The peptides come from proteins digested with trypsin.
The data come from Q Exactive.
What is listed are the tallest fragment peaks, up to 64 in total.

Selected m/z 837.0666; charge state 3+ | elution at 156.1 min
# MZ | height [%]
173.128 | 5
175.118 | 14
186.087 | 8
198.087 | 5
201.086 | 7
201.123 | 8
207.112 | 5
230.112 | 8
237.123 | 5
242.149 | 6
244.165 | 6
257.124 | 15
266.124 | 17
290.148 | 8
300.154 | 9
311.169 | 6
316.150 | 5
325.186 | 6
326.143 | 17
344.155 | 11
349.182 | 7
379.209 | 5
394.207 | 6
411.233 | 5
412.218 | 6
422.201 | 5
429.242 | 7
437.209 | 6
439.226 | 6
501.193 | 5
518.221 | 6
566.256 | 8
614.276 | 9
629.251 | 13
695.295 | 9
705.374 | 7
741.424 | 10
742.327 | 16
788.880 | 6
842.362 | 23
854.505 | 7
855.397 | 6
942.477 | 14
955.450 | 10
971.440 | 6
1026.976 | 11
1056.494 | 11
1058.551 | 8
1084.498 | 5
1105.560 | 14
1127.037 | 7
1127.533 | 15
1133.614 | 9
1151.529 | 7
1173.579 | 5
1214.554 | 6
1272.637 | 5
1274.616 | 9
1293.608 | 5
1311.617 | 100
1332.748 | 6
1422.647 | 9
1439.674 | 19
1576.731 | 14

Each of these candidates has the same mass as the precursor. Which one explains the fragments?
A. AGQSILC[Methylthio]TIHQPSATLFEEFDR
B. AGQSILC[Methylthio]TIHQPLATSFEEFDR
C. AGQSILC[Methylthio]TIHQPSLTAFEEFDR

Option A. b and y ions that find a matching peak: 18 for A, 15 for B and 16 for C.

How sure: confident, 99%
Ion assignments:
* 173.13 = SI-CO internal
* 175.12 = y1
* 186.09 = GQ internal
* 201.12 = SI internal
* 257.12 = b3
* 266.12 = HQ internal
* 290.15 = y2
* 326.14 = b4-H2O
* 344.16 = b4
* 379.21 = IHQ internal
* 437.21 = y3
* 439.23 = b5-H2O
* 501.19 = C[Methylthio]TIH internal
* 566.26 = y4
* 695.30 = y5
* 788.88 = y13++
* 842.36 = y6
* 955.45 = y7
* 1026.98 = y17++
* 1056.49 = y8
* 1127.04 = y19++
* 1127.53 = y9
* 1214.55 = y10
* 1293.61 = y11-H2O
* 1311.62 = y11
* 1422.65 = y12-NH3
* 1439.67 = y12
* 1576.73 = y13